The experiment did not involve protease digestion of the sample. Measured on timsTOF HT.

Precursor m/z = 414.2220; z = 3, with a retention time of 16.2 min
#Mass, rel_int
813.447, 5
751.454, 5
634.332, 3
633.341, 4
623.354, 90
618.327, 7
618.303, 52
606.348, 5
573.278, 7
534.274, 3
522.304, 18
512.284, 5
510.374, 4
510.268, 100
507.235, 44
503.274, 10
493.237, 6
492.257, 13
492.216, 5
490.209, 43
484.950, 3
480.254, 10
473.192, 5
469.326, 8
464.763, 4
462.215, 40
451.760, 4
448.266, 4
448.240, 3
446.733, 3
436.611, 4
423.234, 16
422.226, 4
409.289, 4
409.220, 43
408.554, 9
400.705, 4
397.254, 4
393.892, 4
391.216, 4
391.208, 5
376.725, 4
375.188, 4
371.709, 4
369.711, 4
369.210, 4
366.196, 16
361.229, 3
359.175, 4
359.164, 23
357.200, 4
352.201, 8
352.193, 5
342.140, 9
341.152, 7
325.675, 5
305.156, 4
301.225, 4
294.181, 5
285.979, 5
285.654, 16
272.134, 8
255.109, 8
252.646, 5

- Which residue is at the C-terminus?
  T, threonine.

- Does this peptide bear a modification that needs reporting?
  Modifications to report: none.

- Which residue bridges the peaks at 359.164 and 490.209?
  Gap of 131.045 observed, consistent with residue mass 131.040 for methionine (M).

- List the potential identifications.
  DRSMKLSFRT
Reliability: confident, 99%

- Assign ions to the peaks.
  255.109: b2-NH3
272.134: b2
341.152: b3-H2O
342.140: b3-NH3
359.164: b3
366.196: b6^2
391.208: internal SFR
400.705: b7-H2O^2
423.234: y3
462.215: a4
490.209: b4
492.257: y4-H2O
493.237: y4-NH3
503.274: internal RSMK
510.268: y4
618.303: b5
623.354: y5
751.454: y6

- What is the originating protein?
  Chromogranin-A (Chga, P26339), residues 381 to 390.

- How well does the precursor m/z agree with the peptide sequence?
  Theoretical m/z 414.2204; mass error +3.8 ppm.

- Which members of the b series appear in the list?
  b2, b3, b4, b5 and b6.